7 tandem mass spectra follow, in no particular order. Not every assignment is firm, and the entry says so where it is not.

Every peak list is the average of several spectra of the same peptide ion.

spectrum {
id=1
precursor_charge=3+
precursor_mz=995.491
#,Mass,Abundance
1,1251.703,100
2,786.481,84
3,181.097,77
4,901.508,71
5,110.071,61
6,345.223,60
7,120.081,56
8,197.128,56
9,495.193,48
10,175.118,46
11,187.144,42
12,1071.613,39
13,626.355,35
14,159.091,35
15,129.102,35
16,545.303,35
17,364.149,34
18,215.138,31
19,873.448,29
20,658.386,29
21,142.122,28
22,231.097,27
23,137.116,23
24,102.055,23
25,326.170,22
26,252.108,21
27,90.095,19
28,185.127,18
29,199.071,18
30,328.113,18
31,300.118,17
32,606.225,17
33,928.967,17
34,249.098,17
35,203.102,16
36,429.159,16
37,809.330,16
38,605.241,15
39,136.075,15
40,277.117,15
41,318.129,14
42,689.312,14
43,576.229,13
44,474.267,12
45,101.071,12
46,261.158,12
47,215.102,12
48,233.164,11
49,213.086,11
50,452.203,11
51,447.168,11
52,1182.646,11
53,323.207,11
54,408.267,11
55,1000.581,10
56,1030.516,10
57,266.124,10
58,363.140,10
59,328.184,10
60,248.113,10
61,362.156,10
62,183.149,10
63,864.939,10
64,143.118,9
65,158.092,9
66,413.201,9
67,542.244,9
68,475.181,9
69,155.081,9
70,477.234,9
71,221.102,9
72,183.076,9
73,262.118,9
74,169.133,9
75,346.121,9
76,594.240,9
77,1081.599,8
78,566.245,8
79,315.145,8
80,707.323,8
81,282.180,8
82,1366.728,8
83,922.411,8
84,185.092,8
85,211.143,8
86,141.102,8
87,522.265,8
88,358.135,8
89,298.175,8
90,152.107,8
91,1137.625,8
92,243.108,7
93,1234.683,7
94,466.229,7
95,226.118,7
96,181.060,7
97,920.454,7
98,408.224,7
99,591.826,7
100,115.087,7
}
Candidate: ITESEFLWQHNQDPM[Carbamidomethyl]AVDKLAEGIR
Match confidence: uncertain
Not ruled out: ITESEFLWQH[Carbamidomethyl]NQDPMAVDKLAEGIR (outside chance)
Positional isomers that this scan does not fully resolve.
Organism: Escherichia coli
Fragment matches for the first candidate: y(1) (175.118) | y(3) (345.223) | y(4) (474.267) | y(5) (545.303) | y(6) (658.386) | y(7) (786.481) | y(8) (901.508) | y(9) (1000.581) | y(10) (1071.613) | b(2) (215.138) | b(6) (707.323) | y(1)-NH3 (158.092) | b(2)-H2O (197.128) | b(3)-H2O (326.170) | b(4)-H2O (413.201) | b(5)-H2O (542.244) | b(6)-H2O (689.312) | a(2) (187.144) | internal-TES-H2O (300.118) | internal-TES (318.129) | internal-ESE-H2O (328.113) | internal-ESE (346.121) | internal-NQD (358.135) | internal-SEF (364.149) | internal-TESE (447.168) | internal-WQH (452.203) | internal-SEFL (477.234) | internal-HNQD (495.193) | internal-WQHN (566.245) | Q immonium (101.071) | E immonium (102.055) | H immonium (110.071) | F immonium (120.081) | W immonium (159.091)

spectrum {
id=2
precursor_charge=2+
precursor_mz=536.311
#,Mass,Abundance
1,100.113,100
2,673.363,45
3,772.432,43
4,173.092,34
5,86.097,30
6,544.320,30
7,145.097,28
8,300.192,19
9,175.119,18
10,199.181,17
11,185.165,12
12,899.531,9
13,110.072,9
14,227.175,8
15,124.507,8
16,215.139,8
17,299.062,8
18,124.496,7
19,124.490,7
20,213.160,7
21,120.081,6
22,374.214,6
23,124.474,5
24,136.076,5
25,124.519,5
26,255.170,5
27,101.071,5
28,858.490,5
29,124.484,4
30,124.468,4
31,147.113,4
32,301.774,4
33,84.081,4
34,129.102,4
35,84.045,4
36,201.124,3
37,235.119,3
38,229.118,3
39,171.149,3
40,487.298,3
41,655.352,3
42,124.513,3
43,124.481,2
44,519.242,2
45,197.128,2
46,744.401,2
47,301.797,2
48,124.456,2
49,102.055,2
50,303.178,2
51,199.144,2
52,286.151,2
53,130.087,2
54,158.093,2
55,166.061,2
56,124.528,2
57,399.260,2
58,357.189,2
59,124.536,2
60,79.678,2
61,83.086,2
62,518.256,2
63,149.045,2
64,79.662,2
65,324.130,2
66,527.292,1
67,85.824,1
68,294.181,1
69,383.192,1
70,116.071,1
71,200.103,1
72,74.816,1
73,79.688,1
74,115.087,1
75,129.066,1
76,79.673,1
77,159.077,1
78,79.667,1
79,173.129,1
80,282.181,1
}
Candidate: TAI[Methyl]VEGLAQR
Match confidence: secure
Mods: methylation on I3; Calculated monoisotopic mass: 1070.6084 Da; Share of listed intensity explained: 54%; Organism: Escherichia coli
Fragment matches: y(1) (175.119) | y(2) (303.178) | y(3) (374.214) | y(4) (487.298) | y(5) (544.320) | y(6) (673.363) | y(7) (772.432) | y(8) (899.531) | b(2) (173.092) | b(3) (300.192) | b(4) (399.260) | y(1)-NH3 (158.093) | y(2)-NH3 (286.151) | y(3)-NH3 (357.189) | y(6)-H2O (655.352) | b(3)-H2O (282.181) | a(2) (145.097) | internal-AI[Methyl]-CO (171.149) | internal-AI[Methyl] (199.144) | internal-I[Methyl]V-CO (199.181) | internal-AQ (200.103) | internal-VE-CO (201.124) | internal-I[Methyl]V (227.175) | internal-VE (229.118) | E-H2O immonium (84.045) | L/I immonium (86.097) | Q immonium (101.071) | E immonium (102.055)

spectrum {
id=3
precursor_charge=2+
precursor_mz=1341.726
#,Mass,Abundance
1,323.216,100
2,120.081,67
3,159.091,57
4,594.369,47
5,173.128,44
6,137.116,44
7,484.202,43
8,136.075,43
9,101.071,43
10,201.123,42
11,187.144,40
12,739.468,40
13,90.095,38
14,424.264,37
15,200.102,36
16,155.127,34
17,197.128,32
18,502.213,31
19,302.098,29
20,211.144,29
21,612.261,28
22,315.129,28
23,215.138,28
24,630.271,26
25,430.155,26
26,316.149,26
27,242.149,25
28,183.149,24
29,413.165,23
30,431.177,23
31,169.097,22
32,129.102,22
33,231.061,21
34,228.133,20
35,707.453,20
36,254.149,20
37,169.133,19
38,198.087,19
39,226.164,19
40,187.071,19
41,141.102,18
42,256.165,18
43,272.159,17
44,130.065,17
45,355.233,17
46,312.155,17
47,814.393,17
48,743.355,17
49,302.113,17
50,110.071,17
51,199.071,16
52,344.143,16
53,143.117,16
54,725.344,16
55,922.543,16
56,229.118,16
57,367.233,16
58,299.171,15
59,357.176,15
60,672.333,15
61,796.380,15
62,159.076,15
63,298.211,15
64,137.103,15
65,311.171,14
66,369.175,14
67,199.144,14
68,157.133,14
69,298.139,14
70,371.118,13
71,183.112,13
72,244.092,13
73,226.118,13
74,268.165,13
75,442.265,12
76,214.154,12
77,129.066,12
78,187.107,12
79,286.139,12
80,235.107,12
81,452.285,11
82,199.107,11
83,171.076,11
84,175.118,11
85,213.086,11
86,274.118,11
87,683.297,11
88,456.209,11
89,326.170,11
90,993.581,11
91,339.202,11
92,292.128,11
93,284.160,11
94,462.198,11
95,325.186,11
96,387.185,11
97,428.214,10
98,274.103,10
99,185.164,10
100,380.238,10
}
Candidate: SLDDAQIALAVINTTYASQIGLTPAK[Label:13C(6)15N(2)]
Match confidence: secure
Mods: a heavy SILAC label on K26; Calculated monoisotopic mass: 2681.4367 Da; Share of listed intensity explained: 47%; Organism: Escherichia coli
Fragment matches: y(1) (155.127) | y(2) (226.164) | y(3) (323.216) | y(4) (424.264) | y(6) (594.369) | y(7) (707.453) | y(9) (922.543) | y(10) (993.581) | b(2) (201.123) | b(3) (316.149) | b(4) (431.177) | b(5) (502.213) | b(6) (630.271) | b(7) (743.355) | b(8) (814.393) | y(1)-H2O (137.116) | b(2)-H2O (183.112) | b(3)-H2O (298.139) | b(4)-H2O (413.165) | b(5)-H2O (484.202) | b(6)-H2O (612.261) | b(7)-H2O (725.344) | b(8)-H2O (796.380) | a(2) (173.128) | internal-GLT-H2O (254.149) | internal-ALA (256.165) | internal-GLT (272.159) | internal-IAL (298.211) | internal-QIG (299.171) | internal-DDA (302.098) | internal-DAQ (315.129) | internal-LDD (344.143) | internal-ALAV (355.233) | internal-DAQI (428.214) | internal-DDAQ (430.155) | Q immonium (101.071) | Y immonium (136.075)

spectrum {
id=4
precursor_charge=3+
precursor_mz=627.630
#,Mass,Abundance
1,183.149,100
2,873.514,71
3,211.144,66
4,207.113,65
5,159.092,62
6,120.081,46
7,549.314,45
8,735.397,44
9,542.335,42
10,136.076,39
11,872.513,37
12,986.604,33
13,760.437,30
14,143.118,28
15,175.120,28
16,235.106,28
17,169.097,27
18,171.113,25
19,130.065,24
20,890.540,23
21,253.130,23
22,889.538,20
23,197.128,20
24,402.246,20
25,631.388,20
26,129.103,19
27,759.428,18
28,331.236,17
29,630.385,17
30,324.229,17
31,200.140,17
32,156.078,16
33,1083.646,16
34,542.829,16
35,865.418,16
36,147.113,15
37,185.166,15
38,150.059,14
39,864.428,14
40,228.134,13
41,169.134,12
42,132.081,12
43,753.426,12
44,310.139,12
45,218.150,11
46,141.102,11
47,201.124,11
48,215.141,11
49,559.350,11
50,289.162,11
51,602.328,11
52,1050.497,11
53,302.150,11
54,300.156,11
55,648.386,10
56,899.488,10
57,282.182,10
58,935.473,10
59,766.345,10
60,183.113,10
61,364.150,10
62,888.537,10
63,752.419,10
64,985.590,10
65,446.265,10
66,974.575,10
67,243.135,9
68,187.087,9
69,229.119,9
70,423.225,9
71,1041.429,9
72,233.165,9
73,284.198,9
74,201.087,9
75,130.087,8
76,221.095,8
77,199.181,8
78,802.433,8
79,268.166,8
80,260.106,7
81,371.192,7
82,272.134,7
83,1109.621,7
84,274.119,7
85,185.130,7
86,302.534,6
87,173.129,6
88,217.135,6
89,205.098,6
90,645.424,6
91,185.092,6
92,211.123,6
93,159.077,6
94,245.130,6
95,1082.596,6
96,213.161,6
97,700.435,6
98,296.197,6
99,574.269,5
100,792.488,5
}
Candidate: QVMQSWADAEWFLNR
Match confidence: secure
Mods: none; Calculated monoisotopic mass: 1879.8676 Da; Share of listed intensity explained: 19%; Organism: Escherichia coli
Fragment matches: y(1) (175.120) | y(2) (289.162) | y(3) (402.246) | y(4) (549.314) | y(5) (735.397) | y(6) (864.428) | y(7) (935.473) | y(8) (1050.497) | b(2) (228.134) | b(5) (574.269) | y(2)-NH3 (272.134) | a(2) (200.140) | F immonium (120.081) | W immonium (159.092)

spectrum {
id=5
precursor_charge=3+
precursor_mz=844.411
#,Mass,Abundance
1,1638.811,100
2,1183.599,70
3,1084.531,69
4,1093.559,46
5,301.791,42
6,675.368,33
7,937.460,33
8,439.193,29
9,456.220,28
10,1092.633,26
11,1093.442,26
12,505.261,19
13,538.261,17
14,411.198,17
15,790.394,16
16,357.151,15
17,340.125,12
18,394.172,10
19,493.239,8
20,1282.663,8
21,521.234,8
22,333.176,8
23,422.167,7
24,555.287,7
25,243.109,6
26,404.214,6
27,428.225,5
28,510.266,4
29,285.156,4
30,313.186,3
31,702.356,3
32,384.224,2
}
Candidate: S[Phospho]VQDGLKAANANVVFFDGITAGEK
Match confidence: probable
Mods: phosphorylation on S1; Calculated monoisotopic mass: 2530.2105 Da; Share of listed intensity explained: 39%; Organism: Escherichia coli
Fragment matches: y(3) (333.176) | y(4) (404.214) | y(5) (505.261) | y(7) (675.368) | y(8) (790.394) | y(9) (937.460) | y(10) (1084.531) | y(11) (1183.599) | y(12) (1282.663) | internal-ANV (285.156) | internal-NVV (313.186) | internal-ANVV (384.224)

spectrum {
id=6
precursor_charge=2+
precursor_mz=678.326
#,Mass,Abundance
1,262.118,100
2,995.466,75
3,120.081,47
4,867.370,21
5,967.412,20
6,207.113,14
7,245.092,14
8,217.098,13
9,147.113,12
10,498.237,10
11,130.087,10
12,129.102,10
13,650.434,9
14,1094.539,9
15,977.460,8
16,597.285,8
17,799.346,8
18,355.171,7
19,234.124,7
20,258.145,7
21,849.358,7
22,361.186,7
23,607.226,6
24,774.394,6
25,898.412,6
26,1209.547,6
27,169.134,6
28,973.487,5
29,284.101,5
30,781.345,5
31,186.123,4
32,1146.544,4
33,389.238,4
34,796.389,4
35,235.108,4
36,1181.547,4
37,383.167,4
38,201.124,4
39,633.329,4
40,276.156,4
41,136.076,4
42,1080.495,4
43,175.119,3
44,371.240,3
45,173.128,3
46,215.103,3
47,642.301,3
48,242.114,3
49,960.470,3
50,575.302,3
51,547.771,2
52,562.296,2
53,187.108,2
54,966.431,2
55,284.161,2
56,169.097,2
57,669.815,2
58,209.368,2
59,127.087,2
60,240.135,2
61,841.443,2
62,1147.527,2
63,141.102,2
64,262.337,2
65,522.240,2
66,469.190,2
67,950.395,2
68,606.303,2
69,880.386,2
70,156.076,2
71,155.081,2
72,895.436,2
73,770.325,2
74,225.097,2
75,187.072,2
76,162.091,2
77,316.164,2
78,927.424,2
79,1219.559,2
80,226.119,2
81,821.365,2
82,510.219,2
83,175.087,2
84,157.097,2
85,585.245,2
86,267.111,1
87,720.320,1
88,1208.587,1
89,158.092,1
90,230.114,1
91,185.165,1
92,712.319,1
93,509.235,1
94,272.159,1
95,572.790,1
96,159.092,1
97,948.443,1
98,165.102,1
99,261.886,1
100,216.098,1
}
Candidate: FNVPVSDADIEK and a sodium ion in place of a proton (+21.982 Da), position not fixed by the fragments
Match confidence: secure
Organism: Escherichia coli
Fragment matches: y(1) (147.113) | y(2) (276.156) | y(3) (389.238) | y(5) (575.302) | y(6) (712.319) | y(7) (799.346) | y(8) (898.412) | y(9) (995.466) | y(9)++ (498.237) | y(10) (1094.539) | y(10)++ (547.771) | y(11) (1208.587) | b(2) (262.118) | b(3) (361.186) | b(7) (781.345) | b(9) (967.412) | b(10) (1080.495) | b(11) (1209.547) | y(1)-H2O (129.102) | y(1)-NH3 (130.087) | y(2)-H2O (258.145) | y(9)-H2O (977.460) | b(2)-NH3 (245.092) | b(9)-NH3 (950.395) | a(2) (234.124) | a(11) (1181.547) | parent-NH3++ (669.815) | internal-VS-H2O (169.097) | internal-AD (187.072) | internal-VS (187.108) | internal-PVS (284.161) | internal-PVSD[Cation:Na]AD (607.226) | F immonium (120.081)

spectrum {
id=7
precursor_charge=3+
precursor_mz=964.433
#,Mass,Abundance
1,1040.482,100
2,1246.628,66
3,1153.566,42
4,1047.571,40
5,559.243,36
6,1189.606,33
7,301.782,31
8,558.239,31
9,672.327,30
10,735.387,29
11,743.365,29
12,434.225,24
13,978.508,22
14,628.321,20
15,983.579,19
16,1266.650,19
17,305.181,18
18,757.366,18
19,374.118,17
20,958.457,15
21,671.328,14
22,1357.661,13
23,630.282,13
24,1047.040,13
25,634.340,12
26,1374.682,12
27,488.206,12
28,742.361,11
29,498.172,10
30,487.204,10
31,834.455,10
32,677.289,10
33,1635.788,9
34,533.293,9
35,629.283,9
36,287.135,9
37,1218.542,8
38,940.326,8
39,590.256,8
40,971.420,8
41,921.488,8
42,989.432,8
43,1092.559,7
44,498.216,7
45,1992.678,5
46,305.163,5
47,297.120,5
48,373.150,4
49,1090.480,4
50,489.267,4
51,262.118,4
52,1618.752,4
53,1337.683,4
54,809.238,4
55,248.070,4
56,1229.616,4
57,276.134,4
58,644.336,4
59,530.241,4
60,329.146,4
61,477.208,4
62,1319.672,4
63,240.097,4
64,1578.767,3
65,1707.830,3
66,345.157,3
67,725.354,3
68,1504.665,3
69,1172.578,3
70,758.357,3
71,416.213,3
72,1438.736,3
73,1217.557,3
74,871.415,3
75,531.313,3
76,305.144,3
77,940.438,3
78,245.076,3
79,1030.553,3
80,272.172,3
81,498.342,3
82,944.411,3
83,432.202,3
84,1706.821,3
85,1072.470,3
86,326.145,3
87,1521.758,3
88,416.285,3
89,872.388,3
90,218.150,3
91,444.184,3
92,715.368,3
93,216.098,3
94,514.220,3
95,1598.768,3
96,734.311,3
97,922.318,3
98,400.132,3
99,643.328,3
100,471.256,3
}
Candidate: GGFSGPSAT[Phospho]QSQAGGFQGPNGSVTTVESAK
Match confidence: favoured
Not ruled out: GGFSGPSATQS[Phospho]QAGGFQGPNGSVTTVESAK (outside chance); GGFSGPS[Phospho]ATQSQAGGFQGPNGSVTTVESAK (outside chance)
Positional isomers that this scan does not fully resolve.
Organism: Escherichia coli
Fragment matches for the first candidate: y(2) (218.150) | y(3) (305.181) | y(4) (434.225) | y(5) (533.293) | y(6) (634.340) | y(7) (735.387) | y(8) (834.455) | y(9) (921.488) | y(10) (978.508) | y(11) (1092.559) | y(12) (1189.606) | y(13) (1246.628) | y(14) (1374.682) | y(15) (1521.758) | y(16) (1578.767) | y(17) (1635.788) | y(18) (1706.821) | b(3) (262.118) | b(7) (590.256) | y(4)-H2O (416.213) | y(12)-NH3 (1172.578) | y(14)-NH3 (1357.661) | b(10)-H3PO4 (872.388) | internal-SQA (287.135) | internal-GPNG (326.145) | internal-SGPS (329.146) | y(18) iso1 (1707.830)

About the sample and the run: Derived from Escherichia coli. How were the ions fragmented? By HCD.